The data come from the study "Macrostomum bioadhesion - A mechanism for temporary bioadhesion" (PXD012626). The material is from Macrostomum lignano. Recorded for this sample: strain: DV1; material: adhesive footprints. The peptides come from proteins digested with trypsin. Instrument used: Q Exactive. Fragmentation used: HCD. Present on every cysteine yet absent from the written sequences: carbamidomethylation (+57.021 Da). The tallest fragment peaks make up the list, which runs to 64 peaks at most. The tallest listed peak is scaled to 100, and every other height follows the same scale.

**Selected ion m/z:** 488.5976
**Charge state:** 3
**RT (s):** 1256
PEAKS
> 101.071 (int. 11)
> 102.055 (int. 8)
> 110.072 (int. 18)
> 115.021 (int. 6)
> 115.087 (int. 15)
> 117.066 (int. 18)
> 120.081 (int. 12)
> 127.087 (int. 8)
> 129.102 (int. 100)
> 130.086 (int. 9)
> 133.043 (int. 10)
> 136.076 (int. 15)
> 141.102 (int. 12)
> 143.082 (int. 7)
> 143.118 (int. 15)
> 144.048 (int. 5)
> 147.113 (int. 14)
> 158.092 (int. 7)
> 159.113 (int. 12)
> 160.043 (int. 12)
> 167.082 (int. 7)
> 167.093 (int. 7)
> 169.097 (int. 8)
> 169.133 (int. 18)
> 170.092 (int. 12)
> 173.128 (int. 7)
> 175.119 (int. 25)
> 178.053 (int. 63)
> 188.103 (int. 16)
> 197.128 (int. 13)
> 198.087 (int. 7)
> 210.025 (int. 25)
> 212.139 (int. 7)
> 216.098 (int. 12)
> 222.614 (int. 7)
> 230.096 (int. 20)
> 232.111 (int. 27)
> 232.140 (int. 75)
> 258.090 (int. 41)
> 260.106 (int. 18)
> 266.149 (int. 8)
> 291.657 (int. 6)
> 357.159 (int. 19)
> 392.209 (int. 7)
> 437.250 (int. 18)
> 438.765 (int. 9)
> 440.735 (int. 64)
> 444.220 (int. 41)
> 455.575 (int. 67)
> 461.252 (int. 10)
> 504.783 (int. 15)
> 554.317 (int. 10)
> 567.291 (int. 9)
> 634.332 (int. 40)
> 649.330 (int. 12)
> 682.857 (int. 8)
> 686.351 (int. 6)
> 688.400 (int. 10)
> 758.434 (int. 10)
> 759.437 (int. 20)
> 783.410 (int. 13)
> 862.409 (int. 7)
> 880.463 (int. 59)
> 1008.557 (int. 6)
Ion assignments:
175.119  y1 +R
232.140  y2 +G
444.220  y4 +PD
222.614  y4^2+
686.351  y6 +NK
783.410  y7 +P
392.209  y7^2+
880.463  y8 +P
440.735  y8^2+
1008.557  y9 +K
504.783  y9^2+
554.317  y10^2+ +V
634.332  y11^2+ +C
682.857  y12^2+ +P
455.575  y12^3+
197.128  b2 +VP
357.159  b3 +C
158.092  y1-NH3
567.291  b5-NH3
169.133  a2
437.250  internal KPPN
649.330  internal PPNKPD
133.043  C(cam) immonium
Assignment: VPCVKPPNKPDGR
Conf.: secure
Not ruled out: none in contention
Modified residues: only the fixed ones
Formula: C63H106N20O18S
Explained intensity: 46%
Bonds covered: 10 of 12
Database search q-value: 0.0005
Residues whose order the peaks leave open: N8-K9, P10-D11